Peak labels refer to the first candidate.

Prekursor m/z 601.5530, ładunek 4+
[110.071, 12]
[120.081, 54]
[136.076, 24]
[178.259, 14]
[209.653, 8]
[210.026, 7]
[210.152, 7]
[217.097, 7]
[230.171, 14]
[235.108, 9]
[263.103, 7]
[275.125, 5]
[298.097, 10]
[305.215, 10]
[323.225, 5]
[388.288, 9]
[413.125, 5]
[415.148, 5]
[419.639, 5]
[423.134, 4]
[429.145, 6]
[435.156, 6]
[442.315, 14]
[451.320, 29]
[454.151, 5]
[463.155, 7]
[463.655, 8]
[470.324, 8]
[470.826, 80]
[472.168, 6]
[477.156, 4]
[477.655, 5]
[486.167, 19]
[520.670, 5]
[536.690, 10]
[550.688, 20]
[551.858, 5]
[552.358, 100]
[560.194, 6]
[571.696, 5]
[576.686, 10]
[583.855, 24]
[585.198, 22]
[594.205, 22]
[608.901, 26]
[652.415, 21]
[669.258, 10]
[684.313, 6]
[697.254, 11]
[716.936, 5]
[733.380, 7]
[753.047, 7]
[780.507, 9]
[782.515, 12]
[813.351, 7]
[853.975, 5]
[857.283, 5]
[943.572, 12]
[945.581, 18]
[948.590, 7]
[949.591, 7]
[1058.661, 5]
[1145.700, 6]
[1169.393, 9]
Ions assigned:
m/z 451.32: y1
m/z 442.32: y2++
m/z 470.83: y3++
m/z 552.36: y4++
m/z 608.90: y5++
m/z 652.42: y6++
m/z 716.94: y7++
m/z 853.98: y9++
m/z 263.10: b2
m/z 423.13: b3
m/z 560.19: b4
m/z 697.25: b5
m/z 857.28: b6
m/z 429.15: b6++
m/z 486.17: b7++
m/z 550.69: b8++
m/z 594.21: b9++
m/z 477.16: b7-H2O++
m/z 477.66: b7-NH3++
m/z 1169.39: b9-H2O
m/z 585.20: b9-H2O++
m/z 235.11: a2
m/z 669.26: a5
m/z 275.13: int(HH)
m/z 298.10: int(C(+57.02)H)
m/z 413.13: int(DC(+57.02)H)
m/z 435.16: int(C(+57.02)HH)
m/z 110.07: immonium H
m/z 120.08: immonium F
m/z 136.08: immonium Y
m/z 305.22: whole tag
Suggested sequence: FDC(+57.02)HHC(+57.02)NESLYGK(+304.21)K(+304.21)
How sure: 99%
Competing matches: nothing close
Chemical formula: C92[13C]14H161N25[15N]4O30S2; Monoisotopic mass: 2402.1757 Da; Explained intensity: 67%; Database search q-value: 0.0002; Source protein: Four and a half LIM domains protein 2 (Fhl2, O70433); Location: 5-18; Taxon: Mus musculus; Precursor neutral mass: 2402.183 Da; Order not shown by the fragments: F1-D2

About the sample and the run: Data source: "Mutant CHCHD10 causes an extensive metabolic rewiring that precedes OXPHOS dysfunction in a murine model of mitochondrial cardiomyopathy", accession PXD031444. Source organism: Mus musculus. Sample conditions: material: heart. Digestion: trypsin. How were the spectra acquired? On Orbitrap Fusion Lumos, using HCD.